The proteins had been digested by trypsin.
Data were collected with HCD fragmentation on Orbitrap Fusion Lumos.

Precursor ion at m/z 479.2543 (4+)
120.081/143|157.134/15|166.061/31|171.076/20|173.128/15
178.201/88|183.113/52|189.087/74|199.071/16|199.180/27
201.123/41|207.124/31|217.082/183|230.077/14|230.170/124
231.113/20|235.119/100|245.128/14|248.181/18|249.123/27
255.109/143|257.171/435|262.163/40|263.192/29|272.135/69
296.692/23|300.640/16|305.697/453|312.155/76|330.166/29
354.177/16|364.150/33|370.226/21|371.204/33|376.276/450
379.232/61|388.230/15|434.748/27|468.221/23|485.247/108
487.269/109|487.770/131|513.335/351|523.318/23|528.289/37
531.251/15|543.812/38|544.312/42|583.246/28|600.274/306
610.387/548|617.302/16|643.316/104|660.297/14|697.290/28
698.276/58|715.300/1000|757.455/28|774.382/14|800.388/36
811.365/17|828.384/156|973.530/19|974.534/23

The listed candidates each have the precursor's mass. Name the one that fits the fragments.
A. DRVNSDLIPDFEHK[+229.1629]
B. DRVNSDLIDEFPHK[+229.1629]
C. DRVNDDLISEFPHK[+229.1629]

Answer: C
The matched b and y ions number 7 for A, 11 for B and 17 for C.

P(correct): 0.99
Peak assignments: 376.28 [y1] | 513.34 [y2] | 257.17 [y2^2] | 610.39 [y3] | 305.70 [y3^2] | 757.46 [y4] | 379.23 [y4^2] | 973.53 [y6] | 487.27 [y6^2] | 543.81 [y7^2] | 272.14 [b2] | 371.20 [b3] | 485.25 [b4] | 600.27 [b5] | 300.64 [b5^2] | 715.30 [b6] | 828.38 [b7] | 434.75 [y5-H2O^2] | 255.11 [b2-NH3] | 354.18 [b3-NH3] | 468.22 [b4-NH3] | 583.25 [b5-NH3] | 697.29 [b6-H2O] | 698.28 [b6-NH3] | 811.37 [b7-NH3] | 800.39 [a7] | 173.13 [int(IS-CO)] | 183.11 [int(IS-H2O)] | 189.09 [int(SE-CO)] | 199.07 [int(SE-H2O)] | 201.12 [int(IS)] | 207.12 [int(PH-CO)] | 217.08 [int(SE)] | 230.08 [int(ND)] | 235.12 [int(PH)] | 245.13 [int(FP)] | 312.16 [int(ISE-H2O)] | 330.17 [int(ISE)] | 364.15 [int(SEF)] | 120.08 [imm F] | 230.17 [whole tag] | 487.77 [y6^2 iso1] | 544.31 [y7^2 iso1]